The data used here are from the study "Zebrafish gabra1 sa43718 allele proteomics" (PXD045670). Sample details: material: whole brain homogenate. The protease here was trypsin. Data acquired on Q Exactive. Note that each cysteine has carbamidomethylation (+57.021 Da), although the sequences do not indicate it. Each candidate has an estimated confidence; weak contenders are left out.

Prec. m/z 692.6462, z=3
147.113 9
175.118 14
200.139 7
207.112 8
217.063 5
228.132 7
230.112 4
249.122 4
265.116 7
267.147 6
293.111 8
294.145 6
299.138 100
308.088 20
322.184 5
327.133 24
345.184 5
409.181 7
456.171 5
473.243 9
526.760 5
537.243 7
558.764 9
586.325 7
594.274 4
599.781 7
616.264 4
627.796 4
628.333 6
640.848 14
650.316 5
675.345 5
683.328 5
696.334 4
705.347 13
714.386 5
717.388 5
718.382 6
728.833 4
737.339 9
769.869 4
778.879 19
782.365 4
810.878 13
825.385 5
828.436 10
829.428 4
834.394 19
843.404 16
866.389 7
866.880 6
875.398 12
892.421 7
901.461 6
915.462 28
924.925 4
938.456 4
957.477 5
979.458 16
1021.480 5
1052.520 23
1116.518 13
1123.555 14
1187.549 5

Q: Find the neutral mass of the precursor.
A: Applying (m/z − 1.00728) × 3 yields 2074.917 Da.

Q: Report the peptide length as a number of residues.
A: The peptide has 17 residues.

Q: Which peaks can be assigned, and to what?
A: 175.12 (y1+) | 409.18 (y3+) | 537.24 (y4+) | 892.42 (y7+) | 979.46 (y8+) | 1116.52 (y9+) | 558.76 (y9++) | 1187.55 (y10+) | 594.27 (y10++) | 737.34 (y13++) | 810.88 (y14++) | 875.40 (y15++) | 327.13 (b2+) | 456.17 (b3+) | 345.18 (y3-CH4SO+) | 473.24 (y4-CH4SO+) | 586.33 (y5-CH4SO+) | 714.39 (y6-CH4SO+) | 915.46 (y8-CH4SO+) | 1052.52 (y9-CH4SO+) | 526.76 (y9-CH4SO++) | 1123.56 (y10-CH4SO+) | 705.35 (y13-CH4SO++) | 728.83 (y13-NH3++) | 778.88 (y14-CH4SO++) | 843.40 (y15-CH4SO++) | 866.39 (y15-H2O++) | 866.88 (y15-NH3++) | 299.14 (a2+) | 230.11 (internal-TQ) | 265.12 (internal-YE-CO) | 293.11 (internal-YE)

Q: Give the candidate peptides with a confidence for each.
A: YYEFGTQAHSNQIQSM[Oxidation]R, probability 99%

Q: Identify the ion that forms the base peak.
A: The identity of the m/z 299.138 peak is a2+: the first 2 residues (YY), charge 1+, minus CO.

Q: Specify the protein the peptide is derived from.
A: Beta-crystallin A2 (cryba2a, Q6IQU2), residues 177 to 193.

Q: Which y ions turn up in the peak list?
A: y1, y3, y4, y7, y8, y9, y10, y13, y14 and y15.